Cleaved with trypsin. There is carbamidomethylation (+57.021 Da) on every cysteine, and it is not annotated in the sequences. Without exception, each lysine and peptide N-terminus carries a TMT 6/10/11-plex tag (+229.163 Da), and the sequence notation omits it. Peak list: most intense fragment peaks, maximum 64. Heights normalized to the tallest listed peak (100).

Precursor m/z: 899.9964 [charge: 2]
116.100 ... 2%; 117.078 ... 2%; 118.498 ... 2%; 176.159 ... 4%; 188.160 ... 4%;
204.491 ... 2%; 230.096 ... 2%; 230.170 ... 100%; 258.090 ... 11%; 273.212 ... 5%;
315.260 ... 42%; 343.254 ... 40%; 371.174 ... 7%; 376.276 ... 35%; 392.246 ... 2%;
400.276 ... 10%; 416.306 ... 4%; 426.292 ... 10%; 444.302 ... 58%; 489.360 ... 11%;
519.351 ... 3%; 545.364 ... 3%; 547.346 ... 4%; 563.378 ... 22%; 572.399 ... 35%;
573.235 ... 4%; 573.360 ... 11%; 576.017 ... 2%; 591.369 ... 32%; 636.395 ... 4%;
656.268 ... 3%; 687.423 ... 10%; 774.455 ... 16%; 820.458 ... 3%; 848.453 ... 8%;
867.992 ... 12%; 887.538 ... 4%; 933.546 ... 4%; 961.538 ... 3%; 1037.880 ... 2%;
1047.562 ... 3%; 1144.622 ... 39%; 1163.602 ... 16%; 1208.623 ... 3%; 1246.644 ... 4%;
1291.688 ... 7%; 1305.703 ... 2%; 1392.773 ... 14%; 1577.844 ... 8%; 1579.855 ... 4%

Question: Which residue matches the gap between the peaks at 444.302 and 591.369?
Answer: Subtraction gives 147.067, which matches the residue mass of phenylalanine (F) (147.068).

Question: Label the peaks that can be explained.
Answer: 376.276: y1 +K, 489.360: y2 +I, 636.395: y3 +M(ox), 1208.623: y8, 343.254: b1 +I, 444.302: b2 +T, 591.369: b3 +F, 848.453: b5 +PC, 961.538: b6 +I, 1163.602: b8 +SD, 572.399: y3-CH4SO, 687.423: y4-CH4SO, 774.455: y5-CH4SO, 887.538: y6-CH4SO, 1144.622: y8-CH4SO, 1291.688: y9-CH4SO, 426.292: b2-H2O, 573.360: b3-H2O, 315.260: a1, 416.306: a2, 563.378: a3, 820.458: a5, 933.546: a6, 867.992: p-CH4SO++, 230.096: int(PC-CO), 258.090: int(PC), 371.174: int(PCI), 573.235: int(PCISD), 230.170: intact tag

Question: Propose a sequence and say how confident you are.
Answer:
#1 ITFPCISDM(ox)IK	0.99

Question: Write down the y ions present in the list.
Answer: y1, y2, y3 and y8.

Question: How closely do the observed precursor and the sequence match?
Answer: Compared with the calculated m/z (899.9960), the error amounts to +0.4 ppm.

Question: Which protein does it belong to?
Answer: Tyrosine-protein kinase Lyn (LYN, P07948), residues 199 to 209.

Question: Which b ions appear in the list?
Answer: b1, b2, b3, b5, b6 and b8.